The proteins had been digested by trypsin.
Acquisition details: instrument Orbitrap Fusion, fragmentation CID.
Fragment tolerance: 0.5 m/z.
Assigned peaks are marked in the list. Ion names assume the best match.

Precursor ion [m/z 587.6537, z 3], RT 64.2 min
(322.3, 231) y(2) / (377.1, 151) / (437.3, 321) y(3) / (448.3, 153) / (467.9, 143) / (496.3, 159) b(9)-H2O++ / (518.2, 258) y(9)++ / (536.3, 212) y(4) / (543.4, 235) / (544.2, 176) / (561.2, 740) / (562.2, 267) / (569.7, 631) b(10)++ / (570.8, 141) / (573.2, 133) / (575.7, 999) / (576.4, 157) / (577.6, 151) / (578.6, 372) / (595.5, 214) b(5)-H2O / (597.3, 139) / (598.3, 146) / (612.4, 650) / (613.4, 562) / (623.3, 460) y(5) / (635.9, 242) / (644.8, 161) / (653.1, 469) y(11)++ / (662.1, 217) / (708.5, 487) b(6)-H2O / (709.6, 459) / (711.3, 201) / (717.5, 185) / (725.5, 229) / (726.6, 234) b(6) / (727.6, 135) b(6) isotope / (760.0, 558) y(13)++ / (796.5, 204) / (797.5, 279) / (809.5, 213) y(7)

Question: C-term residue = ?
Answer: Residue: arginine (R).

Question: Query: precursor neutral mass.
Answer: That works out to 1759.939 Da: (m/z − 1.00728) × 3.

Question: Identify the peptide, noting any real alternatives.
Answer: ELTLRLPEGESVDFR
Conf.: confident

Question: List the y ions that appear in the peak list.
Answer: y2, y3, y4, y5, y7, y9, y11 and y13.